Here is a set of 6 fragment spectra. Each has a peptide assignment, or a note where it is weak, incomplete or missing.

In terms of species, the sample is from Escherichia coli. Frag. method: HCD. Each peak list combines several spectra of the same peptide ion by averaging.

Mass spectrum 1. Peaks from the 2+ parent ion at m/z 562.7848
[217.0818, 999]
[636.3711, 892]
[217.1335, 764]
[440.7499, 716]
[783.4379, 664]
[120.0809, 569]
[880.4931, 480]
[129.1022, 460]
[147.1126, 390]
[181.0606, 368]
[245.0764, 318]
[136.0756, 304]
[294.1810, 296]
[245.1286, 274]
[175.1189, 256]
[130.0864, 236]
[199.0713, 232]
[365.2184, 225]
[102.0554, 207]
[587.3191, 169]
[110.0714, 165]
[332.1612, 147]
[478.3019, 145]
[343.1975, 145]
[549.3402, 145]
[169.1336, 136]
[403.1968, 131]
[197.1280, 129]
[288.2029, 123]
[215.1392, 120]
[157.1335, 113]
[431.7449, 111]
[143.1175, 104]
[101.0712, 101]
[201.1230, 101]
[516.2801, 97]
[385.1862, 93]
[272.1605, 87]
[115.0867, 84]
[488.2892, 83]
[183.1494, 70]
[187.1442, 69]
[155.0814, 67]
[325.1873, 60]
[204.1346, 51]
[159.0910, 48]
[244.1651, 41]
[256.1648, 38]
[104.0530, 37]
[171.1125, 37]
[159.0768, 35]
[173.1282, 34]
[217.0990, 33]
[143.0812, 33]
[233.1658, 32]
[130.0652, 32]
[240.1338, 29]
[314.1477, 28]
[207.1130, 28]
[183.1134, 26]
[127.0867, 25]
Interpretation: DEPFSALAFK
How sure: confident
Modifications: none
Elemental formula: C53H77N11O16
Protein: Elongation factor G (fusA, P0A6M8)
Residues: 314-323
Identified fragments:
m/z 102.0554: imm. E
m/z 120.0809: imm. F
m/z 129.1022: y1-H2O
m/z 130.0864: y1-NH3
m/z 147.1126: y1
m/z 159.0768: SA internal
m/z 217.0818: a2
m/z 217.1335: PF-CO internal
m/z 245.0764: b2
m/z 245.1286: PF internal
m/z 256.1648: ALA internal
m/z 272.1605: SAL internal
m/z 294.1810: y2
m/z 314.1477: PFS-H2O internal
m/z 332.1612: PFS internal
m/z 343.1975: SALA internal
m/z 365.2184: y3
m/z 403.1968: PFSA internal
m/z 431.7449: y8-H2O²⁺
m/z 440.7499: y8²⁺
m/z 478.3019: y4
m/z 516.2801: PFSAL internal
m/z 549.3402: y5
m/z 587.3191: PFSALA internal
m/z 636.3711: y6
m/z 783.4379: y7
m/z 880.4931: y8

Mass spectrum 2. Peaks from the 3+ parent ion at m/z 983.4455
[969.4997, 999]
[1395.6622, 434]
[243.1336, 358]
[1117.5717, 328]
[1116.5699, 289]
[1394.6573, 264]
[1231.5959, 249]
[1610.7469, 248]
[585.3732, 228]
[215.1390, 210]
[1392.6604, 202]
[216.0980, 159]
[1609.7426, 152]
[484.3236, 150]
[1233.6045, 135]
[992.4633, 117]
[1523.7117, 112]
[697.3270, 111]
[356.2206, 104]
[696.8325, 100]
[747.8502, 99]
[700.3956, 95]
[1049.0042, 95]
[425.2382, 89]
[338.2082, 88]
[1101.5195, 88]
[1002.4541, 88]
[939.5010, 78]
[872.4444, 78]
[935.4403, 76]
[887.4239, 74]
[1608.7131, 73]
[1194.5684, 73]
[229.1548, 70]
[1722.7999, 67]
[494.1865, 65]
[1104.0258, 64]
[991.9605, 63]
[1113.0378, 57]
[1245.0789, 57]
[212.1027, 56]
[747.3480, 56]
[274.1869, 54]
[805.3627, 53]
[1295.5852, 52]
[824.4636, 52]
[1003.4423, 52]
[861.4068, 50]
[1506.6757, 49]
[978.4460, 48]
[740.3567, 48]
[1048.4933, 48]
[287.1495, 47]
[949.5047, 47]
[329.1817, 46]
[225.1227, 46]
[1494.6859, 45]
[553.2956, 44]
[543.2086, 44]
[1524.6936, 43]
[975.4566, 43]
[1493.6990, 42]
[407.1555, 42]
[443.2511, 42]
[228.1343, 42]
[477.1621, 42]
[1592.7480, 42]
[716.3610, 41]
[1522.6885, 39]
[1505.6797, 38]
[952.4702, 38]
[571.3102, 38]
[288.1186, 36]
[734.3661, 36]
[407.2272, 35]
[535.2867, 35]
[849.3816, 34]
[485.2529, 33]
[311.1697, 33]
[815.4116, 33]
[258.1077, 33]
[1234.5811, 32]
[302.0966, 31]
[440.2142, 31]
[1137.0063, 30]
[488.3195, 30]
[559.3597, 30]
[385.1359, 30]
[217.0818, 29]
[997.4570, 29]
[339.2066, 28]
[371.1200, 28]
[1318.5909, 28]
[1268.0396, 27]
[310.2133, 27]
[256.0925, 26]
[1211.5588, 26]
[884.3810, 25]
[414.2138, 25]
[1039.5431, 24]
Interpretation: ASDGETYQLN(+0.98)FIDTPGHVDFSYEVSR
How sure: confident
Modifications: deamidation on N10
Elemental formula: C130H186N32O47
Protein: Elongation factor 4 (lepA, P60785)
Residues: 65-90
Identified fragments:
m/z 256.0925: b3-H2O
m/z 288.1186: GET internal
m/z 302.0966: DGE internal
m/z 543.2086: b6-H2O
m/z 696.8325: y12²⁺
m/z 697.3270: y12²⁺ iso1
m/z 740.3567: y6
m/z 747.3480: y13²⁺
m/z 747.8502: y13²⁺ iso1
m/z 861.4068: y15²⁺
m/z 887.4239: y7
m/z 992.4633: y17²⁺
m/z 1002.4541: y8
m/z 1003.4423: y8 iso1
m/z 1049.0042: y18²⁺
m/z 1101.5195: y9
m/z 1104.0258: y19-H2O²⁺
m/z 1113.0378: y19²⁺
m/z 1194.5684: y20²⁺
m/z 1245.0789: y21²⁺
m/z 1295.5852: y11
m/z 1392.6604: y12
m/z 1395.6622: y24²⁺
m/z 1493.6990: y13
m/z 1494.6859: y13 iso1
m/z 1608.7131: y14

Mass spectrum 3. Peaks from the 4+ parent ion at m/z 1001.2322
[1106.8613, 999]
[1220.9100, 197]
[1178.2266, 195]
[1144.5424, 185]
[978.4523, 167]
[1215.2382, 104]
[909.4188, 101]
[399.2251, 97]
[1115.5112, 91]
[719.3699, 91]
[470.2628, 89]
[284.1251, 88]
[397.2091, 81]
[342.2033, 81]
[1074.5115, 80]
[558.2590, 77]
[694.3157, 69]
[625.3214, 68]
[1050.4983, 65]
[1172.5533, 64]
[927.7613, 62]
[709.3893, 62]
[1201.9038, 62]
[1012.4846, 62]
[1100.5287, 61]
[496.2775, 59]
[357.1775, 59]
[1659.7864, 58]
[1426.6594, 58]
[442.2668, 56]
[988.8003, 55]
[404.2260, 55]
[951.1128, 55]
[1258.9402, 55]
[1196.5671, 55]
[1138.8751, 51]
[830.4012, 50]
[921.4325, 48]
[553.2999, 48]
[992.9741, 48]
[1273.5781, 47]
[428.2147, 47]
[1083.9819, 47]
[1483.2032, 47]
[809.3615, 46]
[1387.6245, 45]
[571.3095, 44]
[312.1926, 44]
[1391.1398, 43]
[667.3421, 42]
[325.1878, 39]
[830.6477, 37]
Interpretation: DLLGATNPANALAGTLRADYADSLTENGTHGSDSVESAAR
How sure: probable
Modifications: none
Elemental formula: C165H265N51O65
Protein: Nucleoside diphosphate kinase (ndk, P0A763)
Residues: 88-127
Identified fragments:
m/z 342.2033: b3
m/z 399.2251: b4
m/z 404.2260: y4
m/z 442.2668: a5
m/z 470.2628: b5
m/z 553.2999: b6-H2O
m/z 558.2590: y11²⁺
m/z 571.3095: b6
m/z 667.3421: b7-H2O
m/z 694.3157: y14²⁺
m/z 719.3699: y7
m/z 809.3615: y16²⁺
m/z 909.4188: y18²⁺
m/z 921.4325: y9
m/z 951.1128: y28³⁺
m/z 978.4523: y10
m/z 988.8003: y29³⁺
m/z 1012.4846: y30³⁺
m/z 1050.4983: y31³⁺
m/z 1083.9819: y21²⁺
m/z 1115.5112: y11
m/z 1144.5424: y34³⁺
m/z 1178.2266: y35³⁺
m/z 1201.9038: y36³⁺
m/z 1220.9100: y37³⁺
m/z 1273.5781: y13
m/z 1387.6245: y14

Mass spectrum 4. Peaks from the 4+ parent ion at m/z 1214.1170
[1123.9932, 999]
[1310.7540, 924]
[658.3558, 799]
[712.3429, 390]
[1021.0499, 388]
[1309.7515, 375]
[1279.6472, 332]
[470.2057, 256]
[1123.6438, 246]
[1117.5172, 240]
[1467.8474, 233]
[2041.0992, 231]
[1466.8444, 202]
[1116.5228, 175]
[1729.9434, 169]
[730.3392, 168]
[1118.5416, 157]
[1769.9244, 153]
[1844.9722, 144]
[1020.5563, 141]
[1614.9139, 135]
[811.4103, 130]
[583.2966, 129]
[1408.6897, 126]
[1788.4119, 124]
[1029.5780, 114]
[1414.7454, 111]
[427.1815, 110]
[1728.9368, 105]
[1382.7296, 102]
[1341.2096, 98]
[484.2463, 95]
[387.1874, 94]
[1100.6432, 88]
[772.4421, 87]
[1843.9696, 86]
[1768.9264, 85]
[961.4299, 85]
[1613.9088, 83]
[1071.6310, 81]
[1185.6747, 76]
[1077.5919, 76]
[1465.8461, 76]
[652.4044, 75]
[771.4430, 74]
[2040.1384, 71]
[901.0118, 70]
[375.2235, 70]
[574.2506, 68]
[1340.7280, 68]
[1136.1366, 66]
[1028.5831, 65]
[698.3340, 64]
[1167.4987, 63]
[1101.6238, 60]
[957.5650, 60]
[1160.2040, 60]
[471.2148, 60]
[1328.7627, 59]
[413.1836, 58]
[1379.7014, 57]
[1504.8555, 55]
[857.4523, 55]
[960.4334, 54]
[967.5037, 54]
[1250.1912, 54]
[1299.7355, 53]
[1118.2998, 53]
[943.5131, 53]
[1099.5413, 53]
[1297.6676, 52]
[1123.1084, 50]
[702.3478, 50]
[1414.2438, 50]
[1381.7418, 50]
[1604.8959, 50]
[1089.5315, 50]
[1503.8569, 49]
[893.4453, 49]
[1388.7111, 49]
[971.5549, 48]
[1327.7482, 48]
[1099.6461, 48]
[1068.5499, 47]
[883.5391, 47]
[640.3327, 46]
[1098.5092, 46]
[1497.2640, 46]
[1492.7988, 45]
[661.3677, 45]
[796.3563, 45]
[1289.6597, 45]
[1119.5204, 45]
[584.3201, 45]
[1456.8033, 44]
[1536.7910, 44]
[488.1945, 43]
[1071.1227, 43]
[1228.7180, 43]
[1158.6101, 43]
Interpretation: C(+39.99)GIVGLPNVGKSTLFNALTKAGIEAANFPFC(+57.02)TIEPNTGVVPMPDPR
How sure: probable
Modifications: cyclised carbamidomethylation on C1 and carbamidomethylation on C31
Protein: Ribosome-binding ATPase YchF (ychF, P0ABU2)
Residues: 5-50
Identified fragments:
m/z 413.1836: b4
m/z 470.2057: b5
m/z 471.2148: b5 iso1
m/z 484.2463: y4
m/z 583.2966: b6
m/z 640.3327: y12²⁺
m/z 712.3429: y6
m/z 811.4103: y7
m/z 893.4453: b9
m/z 967.5037: y9
m/z 1068.5499: y10
m/z 1279.6472: y12
m/z 1340.7280: b27²⁺
m/z 1341.2096: b27²⁺ iso1
m/z 1408.6897: y13
m/z 1414.2438: b28²⁺
m/z 1414.7454: b28²⁺ iso1

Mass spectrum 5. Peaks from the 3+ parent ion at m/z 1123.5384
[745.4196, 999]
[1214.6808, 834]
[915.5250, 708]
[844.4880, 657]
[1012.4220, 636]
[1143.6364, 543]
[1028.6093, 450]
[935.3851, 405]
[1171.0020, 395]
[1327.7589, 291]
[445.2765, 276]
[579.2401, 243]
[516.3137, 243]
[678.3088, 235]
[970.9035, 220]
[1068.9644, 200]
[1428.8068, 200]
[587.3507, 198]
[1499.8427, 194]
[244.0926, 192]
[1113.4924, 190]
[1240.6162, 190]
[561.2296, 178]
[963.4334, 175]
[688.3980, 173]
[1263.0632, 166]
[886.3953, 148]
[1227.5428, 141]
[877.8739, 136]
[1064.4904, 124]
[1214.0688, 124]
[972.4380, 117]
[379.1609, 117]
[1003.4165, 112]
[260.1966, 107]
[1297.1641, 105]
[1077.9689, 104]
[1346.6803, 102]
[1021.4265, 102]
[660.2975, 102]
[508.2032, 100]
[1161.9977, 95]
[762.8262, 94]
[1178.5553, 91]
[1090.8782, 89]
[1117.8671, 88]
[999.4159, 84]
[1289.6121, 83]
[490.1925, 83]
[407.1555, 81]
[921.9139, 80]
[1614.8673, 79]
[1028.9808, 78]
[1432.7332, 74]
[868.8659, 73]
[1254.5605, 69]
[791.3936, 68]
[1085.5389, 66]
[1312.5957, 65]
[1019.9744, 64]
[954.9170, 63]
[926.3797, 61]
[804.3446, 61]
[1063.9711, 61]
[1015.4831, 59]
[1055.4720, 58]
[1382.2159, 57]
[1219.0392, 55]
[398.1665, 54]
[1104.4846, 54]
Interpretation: DAGYTAVISHRS(+79.97)GETEDATIADLAVGTAAGQIK
How sure: possible
Competing matches: DAGYTAVISHRSGET(+79.97)EDATIADLAVGTAAGQIK (unlikely); DAGYTAVIS(+79.97)HRSGETEDATIADLAVGTAAGQIK (unlikely)
These differ only in where the modification sits.
Protein: Enolase (eno, P0A6P9)
Residues: 361-393
Identified fragments (best match):
m/z 244.0926: b3
m/z 260.1966: y2
m/z 379.1609: a4
m/z 407.1555: b4
m/z 445.2765: y4
m/z 490.1925: b5-H2O
m/z 508.2032: b5
m/z 516.3137: y5
m/z 561.2296: b6-H2O
m/z 579.2401: b6
m/z 587.3507: y6
m/z 660.2975: b7-H2O
m/z 678.3088: b7
m/z 688.3980: y7
m/z 745.4196: y8
m/z 762.8262: b14²⁺
m/z 791.3936: b8
m/z 804.3446: b15-H2O²⁺
m/z 844.4880: y9
m/z 868.8659: b16-H2O²⁺
m/z 877.8739: b16²⁺
m/z 886.3953: b17-H3PO4²⁺
m/z 915.5250: y10
m/z 921.9139: b18-H3PO4²⁺
m/z 926.3797: b17-H2O²⁺
m/z 935.3851: b17²⁺
m/z 970.9035: b18²⁺
m/z 972.4380: b19-H3PO4²⁺
m/z 1012.4220: b19-H2O²⁺
m/z 1015.4831: b10
m/z 1021.4265: b19²⁺
m/z 1028.6093: y11
m/z 1028.9808: b20-H3PO4²⁺
m/z 1064.4904: b21-H3PO4²⁺
m/z 1068.9644: b20-H2O²⁺
m/z 1077.9689: b20²⁺
m/z 1090.8782: precursor-H3PO4³⁺
m/z 1104.4846: b21-H2O²⁺
m/z 1113.4924: b21²⁺
m/z 1117.8671: precursor-NH3³⁺
m/z 1143.6364: y12
m/z 1161.9977: b22-H2O²⁺
m/z 1171.0020: b22²⁺
m/z 1178.5553: b23-H3PO4²⁺
m/z 1214.0688: b24-H3PO4²⁺
m/z 1214.6808: y13
m/z 1219.0392: b23-NH3²⁺
m/z 1227.5428: b23²⁺
m/z 1240.6162: b12-H3PO4
m/z 1263.0632: b24²⁺
m/z 1289.6121: y25²⁺
m/z 1297.1641: y26-H3PO4²⁺
m/z 1312.5957: b25²⁺
m/z 1327.7589: y14
m/z 1382.2159: y28-H3PO4²⁺
m/z 1428.8068: y15
m/z 1432.7332: y29-H3PO4²⁺
m/z 1499.8427: y16
m/z 1614.8673: y17

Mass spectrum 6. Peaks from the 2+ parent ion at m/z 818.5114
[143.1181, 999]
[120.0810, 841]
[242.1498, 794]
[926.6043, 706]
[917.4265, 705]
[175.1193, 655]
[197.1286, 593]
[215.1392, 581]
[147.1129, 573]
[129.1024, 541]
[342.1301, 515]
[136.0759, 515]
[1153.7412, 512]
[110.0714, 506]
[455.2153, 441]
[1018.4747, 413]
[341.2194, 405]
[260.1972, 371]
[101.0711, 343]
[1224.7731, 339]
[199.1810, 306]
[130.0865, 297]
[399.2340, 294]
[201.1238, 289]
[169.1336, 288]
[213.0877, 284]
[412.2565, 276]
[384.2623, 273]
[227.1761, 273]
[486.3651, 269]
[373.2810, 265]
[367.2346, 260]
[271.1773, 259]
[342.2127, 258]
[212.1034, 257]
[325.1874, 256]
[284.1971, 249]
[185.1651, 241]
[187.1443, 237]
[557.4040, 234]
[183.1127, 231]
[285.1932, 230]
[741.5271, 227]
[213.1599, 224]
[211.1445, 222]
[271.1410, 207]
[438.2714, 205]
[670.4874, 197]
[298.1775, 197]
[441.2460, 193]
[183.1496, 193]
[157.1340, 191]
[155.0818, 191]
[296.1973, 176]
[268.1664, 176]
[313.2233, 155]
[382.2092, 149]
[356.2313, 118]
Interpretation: AVLGAAGGIGQALALLLK
How sure: confident
Modifications: none
Elemental formula: C75H134N20O20
Protein: Malate dehydrogenase (mdh, P61889)
Residues: 4-21
Identified fragments:
m/z 101.0711: imm. Q
m/z 129.1024: y1-H2O
m/z 130.0865: y1-NH3
m/z 143.1181: a2
m/z 147.1129: y1
m/z 242.1498: LGA internal
m/z 260.1972: y2
m/z 284.1971: b3
m/z 313.2233: a4
m/z 341.2194: b4
m/z 373.2810: y3
m/z 384.2623: a5
m/z 412.2565: b5
m/z 486.3651: y4
m/z 557.4040: y5
m/z 670.4874: y6
m/z 741.5271: y7
m/z 926.6043: y9
m/z 1153.7412: y12
m/z 1224.7731: y13